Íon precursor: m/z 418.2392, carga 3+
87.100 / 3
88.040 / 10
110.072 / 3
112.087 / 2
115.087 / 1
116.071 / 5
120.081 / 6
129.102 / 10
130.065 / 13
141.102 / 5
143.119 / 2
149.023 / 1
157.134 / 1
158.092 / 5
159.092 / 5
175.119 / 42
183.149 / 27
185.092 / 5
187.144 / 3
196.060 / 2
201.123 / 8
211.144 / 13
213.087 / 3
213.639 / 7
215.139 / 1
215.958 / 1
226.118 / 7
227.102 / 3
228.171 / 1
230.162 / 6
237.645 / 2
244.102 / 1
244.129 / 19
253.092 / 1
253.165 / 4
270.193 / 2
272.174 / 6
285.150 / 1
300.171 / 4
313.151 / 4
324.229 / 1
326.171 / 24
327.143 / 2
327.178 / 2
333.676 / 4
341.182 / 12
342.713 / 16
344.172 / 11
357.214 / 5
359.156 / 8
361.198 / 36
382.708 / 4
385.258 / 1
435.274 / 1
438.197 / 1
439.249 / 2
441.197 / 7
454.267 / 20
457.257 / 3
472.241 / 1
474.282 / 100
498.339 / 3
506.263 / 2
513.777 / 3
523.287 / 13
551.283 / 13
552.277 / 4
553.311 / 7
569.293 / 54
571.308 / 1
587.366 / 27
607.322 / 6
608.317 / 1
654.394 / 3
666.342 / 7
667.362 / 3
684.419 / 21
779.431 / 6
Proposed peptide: KDPLDPLLWR
P(correct): 99%
Mods: none
Error: -1.4 ppm
Share of listed intensity explained: 76%
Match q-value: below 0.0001
Neutral mass: 1251.696 Da
Order not fixed by the main ion series: K1-D2
Marked peaks:
ion	m/z
imm. D	88.040
imm. R-NH3	112.087
y1-NH3	158.092
imm. W	159.092
y1	175.119
internal PL-CO	183.149
internal DP-CO	185.092
internal PL	211.144
internal DP	213.087
b2-H2O	226.118
b2-NH3	227.102
y3^2	237.645
b2	244.129
internal LW-CO	272.174
b5^2	285.150
internal LW	300.171
internal PLL	324.229
internal DPL	326.171
b6^2	333.676
b3	341.182
y5^2	342.713
y2-NH3	344.172
y2	361.198
internal DPLD	441.197
b4	454.267
y3-NH3	457.257
y3	474.282
b5-H2O	551.283
b5	569.293
y4	587.366
b6	666.342
y5	684.419
b7	779.431

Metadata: Sample species: Frankia alni ACN14a. Sample details: strain: ACN14a. The protein sample was treated with trypsin for digestion. The peptides were measured on Q Exactive.